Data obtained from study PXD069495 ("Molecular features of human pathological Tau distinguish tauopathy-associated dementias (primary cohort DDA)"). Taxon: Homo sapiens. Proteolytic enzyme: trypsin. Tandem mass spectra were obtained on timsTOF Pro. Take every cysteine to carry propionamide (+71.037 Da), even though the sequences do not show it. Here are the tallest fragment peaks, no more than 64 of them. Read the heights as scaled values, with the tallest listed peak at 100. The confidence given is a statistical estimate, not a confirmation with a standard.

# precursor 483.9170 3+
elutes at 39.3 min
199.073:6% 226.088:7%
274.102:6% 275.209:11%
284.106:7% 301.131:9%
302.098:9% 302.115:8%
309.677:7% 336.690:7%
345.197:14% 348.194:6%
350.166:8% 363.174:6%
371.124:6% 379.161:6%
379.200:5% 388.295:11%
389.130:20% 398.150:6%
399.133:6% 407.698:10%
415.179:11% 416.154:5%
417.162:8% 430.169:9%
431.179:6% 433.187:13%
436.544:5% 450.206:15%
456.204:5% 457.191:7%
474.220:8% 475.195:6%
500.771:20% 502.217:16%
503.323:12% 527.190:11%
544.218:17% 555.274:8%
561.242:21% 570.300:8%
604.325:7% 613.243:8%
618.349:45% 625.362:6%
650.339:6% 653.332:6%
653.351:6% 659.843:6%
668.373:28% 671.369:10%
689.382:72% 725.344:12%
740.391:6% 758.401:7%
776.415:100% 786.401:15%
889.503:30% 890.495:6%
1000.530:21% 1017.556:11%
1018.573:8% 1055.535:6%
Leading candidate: NQW[Trp->Kynurenin]QLSADDLKK, probability 90%
Chemical formula: C62H100N18O22
Calculated monoisotopic mass: 1448.7260 Da
Mass error: +2.2 ppm
Cleavages seen: 9 of 11
Source protein: 2',3'-cyclic-nucleotide 3'-phosphodiesterase (CNP, P09543)
Position in protein: 165-176
Neutral mass: 1448.729 Da
Peak assignments:
199.073:6% [?] 226.088:7% [?]
274.102:6% [?] 275.209:11% [y(2)]
284.106:7% [?] 301.131:9% [?]
302.098:9% [int. ADD] 302.115:8% [?]
309.677:7% [y(5) 2+] 336.690:7% [?]
345.197:14% [y(6) 2+] 348.194:6% [?]
350.166:8% [?] 363.174:6% [?]
371.124:6% [?] 379.161:6% [?]
379.200:5% [?] 388.295:11% [y(3)]
389.130:20% [int. SADD] 398.150:6% [?]
399.133:6% [?] 407.698:10% [?]
415.179:11% [b(3)-H2O] 416.154:5% [b(3)-NH3]
417.162:8% [?] 430.169:9% [?]
431.179:6% [?] 433.187:13% [b(3)]
436.544:5% [?] 450.206:15% [?]
456.204:5% [?] 457.191:7% [?]
474.220:8% [?] 475.195:6% [?]
500.771:20% [y(9)-NH3 2+] 502.217:16% [?]
503.323:12% [y(4)] 527.190:11% [?]
544.218:17% [b(4)-NH3] 555.274:8% [?]
561.242:21% [b(4)] 570.300:8% [?]
604.325:7% [y(10) 2+] 613.243:8% [?]
618.349:45% [y(5)] 625.362:6% [?]
650.339:6% [?] 653.332:6% [?]
653.351:6% [?] 659.843:6% [y(11)-NH3 2+]
668.373:28% [?] 671.369:10% [y(6)-H2O]
689.382:72% [y(6)] 725.344:12% [?]
740.391:6% [?] 758.401:7% [y(7)-H2O]
776.415:100% [y(7)] 786.401:15% [?]
889.503:30% [y(8)] 890.495:6% [?]
1000.530:21% [y(9)-NH3] 1017.556:11% [y(9)]
1018.573:8% [?] 1055.535:6% [?]